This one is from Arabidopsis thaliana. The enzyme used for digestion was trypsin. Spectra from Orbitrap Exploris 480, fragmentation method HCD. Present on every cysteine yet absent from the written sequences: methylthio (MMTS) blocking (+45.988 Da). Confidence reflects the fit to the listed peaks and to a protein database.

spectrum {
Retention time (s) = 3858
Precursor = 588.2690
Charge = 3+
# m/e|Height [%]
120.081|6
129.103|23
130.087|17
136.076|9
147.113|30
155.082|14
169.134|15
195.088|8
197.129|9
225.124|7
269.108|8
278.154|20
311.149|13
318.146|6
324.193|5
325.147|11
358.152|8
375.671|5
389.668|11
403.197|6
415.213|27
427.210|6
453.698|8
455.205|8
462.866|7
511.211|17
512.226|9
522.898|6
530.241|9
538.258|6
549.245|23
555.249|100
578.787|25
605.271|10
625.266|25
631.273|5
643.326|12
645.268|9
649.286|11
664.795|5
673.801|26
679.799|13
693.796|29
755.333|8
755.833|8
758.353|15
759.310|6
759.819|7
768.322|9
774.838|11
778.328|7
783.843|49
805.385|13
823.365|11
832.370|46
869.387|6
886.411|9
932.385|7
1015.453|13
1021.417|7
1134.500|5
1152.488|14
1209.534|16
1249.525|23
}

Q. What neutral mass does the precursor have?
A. 1761.785 Da [(m/z − 1.00728) × 3].

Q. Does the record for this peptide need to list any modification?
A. Modifications to report: none.

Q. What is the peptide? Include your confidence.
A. VPGYHGHEQDIDHMK [99%]

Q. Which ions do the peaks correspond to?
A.
129.103,y1-18
130.087,y1-17
136.076,imm Y
147.113,y1
155.082,int. PG
169.134,a2
195.088,int. HG
197.129,b2
269.108,int. HM
278.154,y2
318.146,int. PGY
358.152,int. GYH
415.213,y3
455.205,int. PGYH
512.226,y4-18
522.898,y13^3+
530.241,y4
555.249,y14^3+
605.271,y10^2+
643.326,y5
649.286,int. PGYHGH
664.795,y11-18^2+
673.801,y11^2+
755.333,y12^2+
755.833,y12^2+ 13C
758.353,y6
774.838,y13-18^2+
783.843,y13^2+
823.365,y14-18^2+
832.370,y14^2+
869.387,y7-17
886.411,y7
1015.453,y8
1134.500,y9-18
1209.534,y10